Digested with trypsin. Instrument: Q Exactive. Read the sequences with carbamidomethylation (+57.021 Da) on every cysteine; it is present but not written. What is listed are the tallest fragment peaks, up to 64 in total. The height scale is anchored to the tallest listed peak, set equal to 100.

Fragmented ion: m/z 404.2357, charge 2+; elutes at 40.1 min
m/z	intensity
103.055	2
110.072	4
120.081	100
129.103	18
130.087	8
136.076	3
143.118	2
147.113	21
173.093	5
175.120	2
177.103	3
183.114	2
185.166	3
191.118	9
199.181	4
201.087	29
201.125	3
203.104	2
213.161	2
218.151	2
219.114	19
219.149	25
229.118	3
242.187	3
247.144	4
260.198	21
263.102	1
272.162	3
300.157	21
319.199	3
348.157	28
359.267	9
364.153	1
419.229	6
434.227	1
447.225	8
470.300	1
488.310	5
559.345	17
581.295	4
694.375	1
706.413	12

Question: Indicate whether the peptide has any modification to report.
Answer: None.

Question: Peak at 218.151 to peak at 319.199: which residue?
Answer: Peak-to-peak difference 101.048; matches threonine (T), residue mass 101.048.

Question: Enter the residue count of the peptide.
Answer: The peptide is 7 residues long.

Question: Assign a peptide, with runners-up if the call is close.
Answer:
- LIFDTAK: 99%

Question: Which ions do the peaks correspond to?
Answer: {"imm F": 120.08, "y1": 147.11, "y1-H2O": 129.10, "y1-NH3": 130.09, "a2": 199.18, "y5": 581.30, "y3": 319.20, "y2-NH3": 201.13, "y2": 218.15, "FDT internal": 364.15, "y6": 694.38, "y4": 434.23}
Probably co-isolated: VFAEVLK/2 at m/z 403.25, with b2 247.14, y2 260.20, y3 359.27, b4 447.23, y4 488.31, y5 559.35, y6 706.41